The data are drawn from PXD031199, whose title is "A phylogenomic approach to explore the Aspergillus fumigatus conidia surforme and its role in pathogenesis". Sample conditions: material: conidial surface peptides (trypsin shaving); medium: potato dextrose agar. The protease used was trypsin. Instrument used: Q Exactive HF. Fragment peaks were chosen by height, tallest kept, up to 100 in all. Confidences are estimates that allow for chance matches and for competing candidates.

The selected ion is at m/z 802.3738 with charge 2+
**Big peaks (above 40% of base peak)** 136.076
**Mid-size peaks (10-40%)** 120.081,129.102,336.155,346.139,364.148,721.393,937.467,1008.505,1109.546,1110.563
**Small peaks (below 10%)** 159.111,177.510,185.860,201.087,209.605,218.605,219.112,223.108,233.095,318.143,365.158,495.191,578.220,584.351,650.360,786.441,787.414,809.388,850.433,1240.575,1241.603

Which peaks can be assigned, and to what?
120.081: immonium F; 129.102: y1-H2O; 136.076: immonium Y; 201.087: b2; 219.112: AF internal; 233.095: MT internal; 336.155: a3; 346.139: b3-H2O; 364.148: b3; 495.191: b4; 578.220: b5-H2O; 650.360: y5; 721.393: y6; 850.433: y7; 937.467: y8; 1008.505: y9; 1109.546: y10; 1240.575: y11

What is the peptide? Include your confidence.
(+42.01)-ASYMTASEAFAREK
Chance of being right: 99%

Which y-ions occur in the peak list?
y5, y6, y7, y8, y9, y10 and y11.

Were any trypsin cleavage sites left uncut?
Missed after R12; count 1.

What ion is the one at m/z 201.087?
m/z 201.087 = b2; the first 2 residues (AS), charge 1+.

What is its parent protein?
Cystathionine beta-synthase (Aud_003153, A0A8E0QLT9, Aspergillus udagawae), residues 2 to 15 (shared; other genes: 3).